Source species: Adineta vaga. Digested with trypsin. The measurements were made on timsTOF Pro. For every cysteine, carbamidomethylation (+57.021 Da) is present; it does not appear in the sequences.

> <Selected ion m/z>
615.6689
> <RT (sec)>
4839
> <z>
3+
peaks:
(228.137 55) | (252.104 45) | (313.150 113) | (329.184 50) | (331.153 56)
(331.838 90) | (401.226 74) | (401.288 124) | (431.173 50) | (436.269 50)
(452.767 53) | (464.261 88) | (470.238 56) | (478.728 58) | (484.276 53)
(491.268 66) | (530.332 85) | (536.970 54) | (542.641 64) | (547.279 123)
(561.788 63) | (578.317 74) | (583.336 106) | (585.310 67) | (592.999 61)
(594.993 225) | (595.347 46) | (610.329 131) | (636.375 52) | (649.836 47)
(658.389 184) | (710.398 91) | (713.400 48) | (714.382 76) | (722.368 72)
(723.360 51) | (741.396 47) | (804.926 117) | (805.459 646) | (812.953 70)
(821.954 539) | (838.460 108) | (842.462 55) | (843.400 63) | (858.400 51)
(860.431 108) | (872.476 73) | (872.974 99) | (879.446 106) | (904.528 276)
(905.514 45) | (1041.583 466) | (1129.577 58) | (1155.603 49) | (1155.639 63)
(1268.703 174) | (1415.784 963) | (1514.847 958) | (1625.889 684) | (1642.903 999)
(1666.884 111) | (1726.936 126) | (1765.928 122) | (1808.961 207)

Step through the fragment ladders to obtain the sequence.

Precursor m/z 615.6689 at 3+ works out to 1843.985 Da neutral mass.

Start at 19.018 (water plus a proton) and follow the y series from the C-terminus:
y(n) 401.288: +382.270 = a gap that this step does not resolve
y(n) 530.332: +129.044 = E
y(n) 658.389: +128.057 = Q
y(n) 805.459: +147.070 = F
y(n) 904.528: +99.069 = V
y(n) 1041.583: +137.055 = H
y(n) 1155.639: +114.056 = N
y(n) 1268.703: +113.064 = L/I
y(n) 1415.784: +147.081 = F
y(n) 1514.847: +99.063 = V
y(n) 1642.903: +128.056 = Q
Step from the final y ion to the whole peptide (MH+): 202.09 = tentatively A + M, or T + T, order unknown

The steps fix [202.09 Da]QVFLNHVFQE[382.270 Da], where a mass stands for residues that they leave open. Each L may be isoleucine.

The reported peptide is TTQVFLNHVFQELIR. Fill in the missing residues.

Gap 202.09 -> TT (202.095)
Gap 382.270 -> LIR (382.269)
Whole peptide: calculated 1843.994 Da, measured 1843.985.

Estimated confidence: very likely
Annotated peaks: b3-18 = 313.150, internal-TQV = 329.184, y3 = 401.288, y7(2+) = 452.767, internal-LNHV = 464.261, internal-QELI = 484.276, y4 = 530.332, y9(2+) = 578.317, b10-18(2+) = 585.310, b11-17(2+) = 649.836, y5 = 658.389, y6 = 805.459, y13-18(2+) = 812.953, y13(2+) = 821.954, y14(2+) = 872.476, y14(2+) M+1 = 872.974, y7 = 904.528, y8 = 1041.583, y9 = 1155.639, y10 = 1268.703, y11 = 1415.784, y12 = 1514.847, y13-17 = 1625.889, y13 = 1642.903, y14-17 = 1726.936